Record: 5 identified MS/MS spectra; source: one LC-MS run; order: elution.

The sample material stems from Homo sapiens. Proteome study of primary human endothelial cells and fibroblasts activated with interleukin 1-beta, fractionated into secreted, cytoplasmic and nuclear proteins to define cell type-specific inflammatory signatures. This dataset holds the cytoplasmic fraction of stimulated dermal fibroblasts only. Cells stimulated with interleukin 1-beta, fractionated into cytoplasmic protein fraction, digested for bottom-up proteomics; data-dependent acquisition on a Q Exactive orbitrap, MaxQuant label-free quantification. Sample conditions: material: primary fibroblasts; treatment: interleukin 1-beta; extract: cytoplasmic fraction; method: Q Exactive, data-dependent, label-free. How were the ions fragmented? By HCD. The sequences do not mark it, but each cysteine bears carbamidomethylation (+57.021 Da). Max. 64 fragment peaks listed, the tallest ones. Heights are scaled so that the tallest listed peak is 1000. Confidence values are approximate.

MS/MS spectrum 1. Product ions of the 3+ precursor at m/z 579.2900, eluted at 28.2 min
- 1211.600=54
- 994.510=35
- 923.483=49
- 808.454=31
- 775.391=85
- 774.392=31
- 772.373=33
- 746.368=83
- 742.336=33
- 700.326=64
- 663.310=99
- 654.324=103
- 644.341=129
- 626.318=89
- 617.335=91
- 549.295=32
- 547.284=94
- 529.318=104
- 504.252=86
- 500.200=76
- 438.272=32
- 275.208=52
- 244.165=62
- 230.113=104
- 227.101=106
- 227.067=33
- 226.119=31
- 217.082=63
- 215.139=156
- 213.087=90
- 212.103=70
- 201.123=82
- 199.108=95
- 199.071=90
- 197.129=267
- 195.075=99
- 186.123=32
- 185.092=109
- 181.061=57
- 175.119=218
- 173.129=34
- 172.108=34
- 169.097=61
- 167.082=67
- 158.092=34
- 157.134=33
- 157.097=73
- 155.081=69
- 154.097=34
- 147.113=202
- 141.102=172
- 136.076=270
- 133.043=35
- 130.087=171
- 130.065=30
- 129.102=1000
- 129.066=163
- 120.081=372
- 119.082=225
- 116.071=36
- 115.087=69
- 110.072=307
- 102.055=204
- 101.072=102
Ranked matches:
  TQQAPSEADLEQYKK, probability 99%
Theoretical neutral mass: 1734.8424 Da
Explained intensity: 36%
Cleavages seen: 8 of 14
Fragment matches:
- imm Q, 101.072
- imm E, 102.055
- y1-H2O, 129.102
- y1-NH3, 130.087
- imm Y, 136.076
- y1, 147.113
- b2-H2O, 212.103
- b2-NH3, 213.087
- b2, 230.113
- y2, 275.208
- y3, 438.272
- y11++, 654.324
- b7, 742.336
- y6, 808.454
- y7, 923.483
- y8, 994.510

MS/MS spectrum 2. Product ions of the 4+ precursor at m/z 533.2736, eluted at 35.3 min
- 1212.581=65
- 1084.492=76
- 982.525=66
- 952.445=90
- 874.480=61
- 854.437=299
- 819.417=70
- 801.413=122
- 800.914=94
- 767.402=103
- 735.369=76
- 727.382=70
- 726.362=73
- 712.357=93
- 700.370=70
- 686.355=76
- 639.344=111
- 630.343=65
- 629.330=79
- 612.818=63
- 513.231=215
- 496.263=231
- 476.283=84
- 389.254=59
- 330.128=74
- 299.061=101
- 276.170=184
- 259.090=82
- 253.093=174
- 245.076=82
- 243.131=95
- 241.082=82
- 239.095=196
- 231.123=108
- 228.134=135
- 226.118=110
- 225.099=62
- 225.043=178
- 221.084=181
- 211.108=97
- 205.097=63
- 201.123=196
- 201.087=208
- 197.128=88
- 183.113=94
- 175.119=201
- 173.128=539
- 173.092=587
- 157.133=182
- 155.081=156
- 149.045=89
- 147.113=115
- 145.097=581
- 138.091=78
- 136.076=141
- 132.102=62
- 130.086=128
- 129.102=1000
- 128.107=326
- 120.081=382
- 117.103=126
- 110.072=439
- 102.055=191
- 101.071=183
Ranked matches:
  VTAEEFKLKDQEAKHDEL, probability 90%
Theoretical neutral mass: 2129.0641 Da
Explained intensity: 30%
Cleavages seen: 8 of 17
Fragment matches:
- imm Q, 101.071
- imm E, 102.055
- imm H, 110.072
- imm F, 120.081
- y1, 132.102
- a2, 173.128
- b2-H2O, 183.113
- b2, 201.123
- y2-H2O, 243.131
- AEE internal, 330.128
- FKL internal, 389.254
- y4, 513.231
- y6, 712.357
- y12++, 727.382
- y13++, 800.914
- y13++ 13C, 801.413
- y8-NH3, 952.445
- y9, 1084.492
- y10, 1212.581

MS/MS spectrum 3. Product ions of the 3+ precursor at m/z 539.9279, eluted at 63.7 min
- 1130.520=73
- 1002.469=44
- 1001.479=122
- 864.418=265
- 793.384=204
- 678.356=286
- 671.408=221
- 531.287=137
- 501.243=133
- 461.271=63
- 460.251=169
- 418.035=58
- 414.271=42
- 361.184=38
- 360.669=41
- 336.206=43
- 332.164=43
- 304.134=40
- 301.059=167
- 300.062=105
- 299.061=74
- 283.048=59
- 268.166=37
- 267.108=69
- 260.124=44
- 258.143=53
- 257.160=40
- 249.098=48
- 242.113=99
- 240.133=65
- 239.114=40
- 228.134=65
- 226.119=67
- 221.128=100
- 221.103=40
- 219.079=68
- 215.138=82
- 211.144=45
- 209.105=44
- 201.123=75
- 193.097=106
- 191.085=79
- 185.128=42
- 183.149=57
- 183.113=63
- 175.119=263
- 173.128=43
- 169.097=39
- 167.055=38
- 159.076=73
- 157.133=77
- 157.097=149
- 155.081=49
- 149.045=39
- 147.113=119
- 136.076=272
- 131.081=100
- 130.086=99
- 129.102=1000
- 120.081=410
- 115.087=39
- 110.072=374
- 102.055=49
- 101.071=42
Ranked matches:
  GVM[Oxidation]AIEHADFAGVER, probability 99%
Theoretical neutral mass: 1616.7617 Da
Explained intensity: 61%
Cleavages seen: 10 of 14
Fragment matches:
- imm E, 102.055
- imm H, 110.072
- imm F, 120.081
- a2, 129.102
- b2, 157.097
- AI-CO internal, 157.133
- y1, 175.119
- AI internal, 185.128
- M[Oxidation]A-CO internal, 191.085
- HA internal, 209.105
- M[Oxidation]A internal, 219.079
- AGV internal, 228.134
- EH-CO internal, 239.114
- b3-CH4SO, 240.133
- EH-H2O internal, 249.098
- EH internal, 267.108
- b3, 304.134
- M[Oxidation]AI internal, 332.164
- y4, 460.251
- y9++, 501.243
- y5, 531.287
- y6, 678.356
- y7, 793.384
- y8, 864.418
- y9, 1001.479
- y10, 1130.520

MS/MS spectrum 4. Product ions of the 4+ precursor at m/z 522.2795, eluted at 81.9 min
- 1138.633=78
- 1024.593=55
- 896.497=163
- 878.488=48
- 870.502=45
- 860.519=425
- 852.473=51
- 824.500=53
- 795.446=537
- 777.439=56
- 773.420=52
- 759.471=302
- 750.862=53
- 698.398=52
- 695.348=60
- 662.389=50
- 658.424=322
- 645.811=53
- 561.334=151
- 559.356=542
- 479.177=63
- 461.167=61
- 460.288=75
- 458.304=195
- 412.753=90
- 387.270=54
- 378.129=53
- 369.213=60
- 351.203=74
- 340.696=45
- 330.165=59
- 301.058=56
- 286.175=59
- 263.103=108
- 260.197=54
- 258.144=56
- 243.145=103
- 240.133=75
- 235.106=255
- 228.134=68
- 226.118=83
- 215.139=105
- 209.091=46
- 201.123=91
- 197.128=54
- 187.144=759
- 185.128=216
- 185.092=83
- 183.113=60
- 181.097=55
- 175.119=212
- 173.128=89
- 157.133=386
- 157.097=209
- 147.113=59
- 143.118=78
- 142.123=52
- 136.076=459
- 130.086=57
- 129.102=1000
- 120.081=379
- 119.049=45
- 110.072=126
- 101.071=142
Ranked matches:
  GVTIDFDTVNKTPHTATLR, probability 99%
Theoretical neutral mass: 2085.0855 Da
Explained intensity: 37%
Cleavages seen: 10 of 18
Fragment matches:
- imm H, 110.072
- imm F, 120.081
- a2, 129.102
- b2, 157.097
- y1, 175.119
- b3-H2O, 240.133
- b3, 258.144
- ATL internal, 286.175
- TID internal, 330.165
- y6-H2O++, 340.696
- DFD internal, 378.129
- y4, 460.288
- DFDT internal, 479.177
- y5, 561.334
- y6, 698.398
- y7-H2O, 777.439
- y7, 795.446
- y8-H2O, 878.488
- y8, 896.497
- y9, 1024.593
- y10, 1138.633

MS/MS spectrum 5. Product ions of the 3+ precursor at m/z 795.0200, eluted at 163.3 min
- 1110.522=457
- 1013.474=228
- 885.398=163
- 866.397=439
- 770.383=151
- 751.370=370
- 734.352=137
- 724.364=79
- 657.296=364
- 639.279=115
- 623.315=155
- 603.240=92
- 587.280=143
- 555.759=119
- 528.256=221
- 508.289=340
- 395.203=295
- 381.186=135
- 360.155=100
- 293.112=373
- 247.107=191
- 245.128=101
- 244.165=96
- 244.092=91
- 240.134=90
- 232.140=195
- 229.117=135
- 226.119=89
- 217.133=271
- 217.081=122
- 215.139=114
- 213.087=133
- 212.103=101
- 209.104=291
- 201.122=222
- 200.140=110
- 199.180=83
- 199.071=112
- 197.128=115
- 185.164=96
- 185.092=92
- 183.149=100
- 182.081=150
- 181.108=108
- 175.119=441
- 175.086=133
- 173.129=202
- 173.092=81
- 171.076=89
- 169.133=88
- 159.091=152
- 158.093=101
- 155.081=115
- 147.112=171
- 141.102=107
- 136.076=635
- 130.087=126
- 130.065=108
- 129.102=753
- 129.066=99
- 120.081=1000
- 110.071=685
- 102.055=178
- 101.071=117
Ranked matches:
  HATAFELDTDGN[Deamidated]PFDQDIYGR, probability 95%
Theoretical neutral mass: 2382.0400 Da
Explained intensity: 70%
Cleavages seen: 15 of 20
Fragment matches:
- imm Q, 101.071
- imm E, 102.055
- imm H, 110.071
- imm F, 120.081
- imm Y, 136.076
- AT-H2O internal, 155.081
- y1-NH3, 158.093
- AT internal, 173.092
- y1, 175.119
- a2, 181.108
- N[Deamidated]P-CO internal, 185.092
- DT-H2O internal, 199.071
- LD-CO internal, 201.122
- b2, 209.104
- N[Deamidated]P internal, 213.087
- DT internal, 217.081
- PF-CO internal, 217.133
- LD internal, 229.117
- y2, 232.140
- DQ internal, 244.092
- PF internal, 245.128
- N[Deamidated]PF internal, 360.155
- b4, 381.186
- y3, 395.203
- y4, 508.289
- b5, 528.256
- y9++, 555.759
- PFDQD internal, 603.240
- y5, 623.315
- b6-H2O, 639.279
- b6, 657.296
- y6-NH3, 734.352
- y6, 751.370
- b7, 770.383
- y7, 866.397
- b8, 885.398
- y8, 1013.474
- y9, 1110.522